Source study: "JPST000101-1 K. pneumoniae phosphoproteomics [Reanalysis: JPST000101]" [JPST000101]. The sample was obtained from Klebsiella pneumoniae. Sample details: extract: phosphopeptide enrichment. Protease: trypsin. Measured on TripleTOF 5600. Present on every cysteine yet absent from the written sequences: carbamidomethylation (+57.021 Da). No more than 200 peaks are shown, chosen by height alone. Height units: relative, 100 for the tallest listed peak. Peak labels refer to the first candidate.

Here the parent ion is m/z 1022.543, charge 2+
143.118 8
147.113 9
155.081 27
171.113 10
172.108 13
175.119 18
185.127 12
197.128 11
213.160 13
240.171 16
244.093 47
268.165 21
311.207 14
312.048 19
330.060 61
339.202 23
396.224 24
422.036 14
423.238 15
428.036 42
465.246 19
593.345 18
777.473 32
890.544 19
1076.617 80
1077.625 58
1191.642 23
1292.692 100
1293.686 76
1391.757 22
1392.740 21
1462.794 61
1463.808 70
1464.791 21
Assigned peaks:
m/z 175.12: y1
m/z 423.24: y3
m/z 593.35: y5
m/z 777.47: y7
m/z 890.54: y8
m/z 1076.62: y10
m/z 1191.64: y11
m/z 1292.69: y12
m/z 1391.76: y13
m/z 1462.79: y14
m/z 244.09: b3
m/z 143.12: GI-28 internal
m/z 155.08: PG internal
m/z 171.11: GI internal
m/z 185.13: IA internal
m/z 268.17: PGI internal
m/z 339.20: APGI internal
m/z 1077.63: y10 isotope
m/z 1293.69: y12 isotope
m/z 1463.81: y14 isotope
Shortlist:
* GADAPGIAVTDGEILAGIFTR, probability 99%
Backbone bonds with an ion: 11 of 20 | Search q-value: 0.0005 | Order not shown by the fragments: G1-D3, A4-I7, G12-E13, L15-A16, G17-I18, F19-T20